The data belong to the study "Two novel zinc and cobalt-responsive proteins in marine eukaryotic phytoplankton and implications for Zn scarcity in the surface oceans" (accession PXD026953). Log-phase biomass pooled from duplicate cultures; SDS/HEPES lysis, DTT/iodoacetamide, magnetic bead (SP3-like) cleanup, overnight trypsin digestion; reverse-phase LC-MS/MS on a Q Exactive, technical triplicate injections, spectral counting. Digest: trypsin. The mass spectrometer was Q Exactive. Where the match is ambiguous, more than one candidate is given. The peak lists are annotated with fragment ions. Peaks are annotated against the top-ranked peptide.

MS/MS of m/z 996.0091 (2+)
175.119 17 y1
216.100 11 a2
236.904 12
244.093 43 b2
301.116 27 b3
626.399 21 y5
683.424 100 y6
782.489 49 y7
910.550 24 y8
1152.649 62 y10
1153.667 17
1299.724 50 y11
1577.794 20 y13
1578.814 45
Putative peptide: NEGLDYFNQQVGPQILR
Estimated confidence: highly likely, 90%
Calculated monoisotopic mass: 1989.9908 Da; Mass error: +6.4 ppm; Explained intensity: 85%; Bond coverage: 10 of 16; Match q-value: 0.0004; Order not fixed by the main ion series: N1-E2, D5-Y6, N8-Q9, P13-L16